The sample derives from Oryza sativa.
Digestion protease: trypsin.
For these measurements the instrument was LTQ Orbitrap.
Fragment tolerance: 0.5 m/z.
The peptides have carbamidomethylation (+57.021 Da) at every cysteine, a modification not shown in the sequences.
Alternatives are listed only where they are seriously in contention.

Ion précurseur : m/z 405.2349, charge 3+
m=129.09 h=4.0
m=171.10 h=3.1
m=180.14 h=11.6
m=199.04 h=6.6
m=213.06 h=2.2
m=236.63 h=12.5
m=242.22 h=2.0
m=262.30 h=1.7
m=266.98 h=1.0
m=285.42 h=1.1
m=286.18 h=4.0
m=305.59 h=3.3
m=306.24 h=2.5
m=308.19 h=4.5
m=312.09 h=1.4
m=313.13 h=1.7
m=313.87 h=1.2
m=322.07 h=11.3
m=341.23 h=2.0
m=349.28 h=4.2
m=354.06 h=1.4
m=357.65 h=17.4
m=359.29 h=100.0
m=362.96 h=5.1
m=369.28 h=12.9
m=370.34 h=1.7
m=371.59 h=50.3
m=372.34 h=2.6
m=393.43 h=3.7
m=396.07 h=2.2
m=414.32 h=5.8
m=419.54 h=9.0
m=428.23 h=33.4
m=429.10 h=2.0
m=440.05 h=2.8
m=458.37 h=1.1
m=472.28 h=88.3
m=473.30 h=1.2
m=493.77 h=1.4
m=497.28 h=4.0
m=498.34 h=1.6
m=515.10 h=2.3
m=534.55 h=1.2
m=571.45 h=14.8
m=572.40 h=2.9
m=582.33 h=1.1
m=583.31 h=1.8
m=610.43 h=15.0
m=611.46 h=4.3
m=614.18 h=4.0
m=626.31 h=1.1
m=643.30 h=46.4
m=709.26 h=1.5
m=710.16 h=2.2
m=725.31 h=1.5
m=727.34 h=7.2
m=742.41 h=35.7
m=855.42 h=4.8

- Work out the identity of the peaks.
  180.14 [y3²⁺], 236.63 [y4²⁺], 242.22 [b2], 286.18 [y5²⁺], 322.07 [y6²⁺ or b6²⁺], 341.23 [y3-H2O], 359.29 [y3], 371.59 [b7²⁺], 419.54 [b8-H2O²⁺], 428.23 [b8²⁺], 472.28 [y4], 473.30 [y4 iso1], 571.45 [y5], 643.30 [b6], 742.41 [b7], 855.42 [b8]

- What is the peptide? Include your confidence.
  KLSENAVLPSR (prob. 99%)

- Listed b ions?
  b2, b6, b7 and b8.

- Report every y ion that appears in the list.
  y3, y4 and y5.

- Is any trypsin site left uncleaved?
  The count is 1, after K1.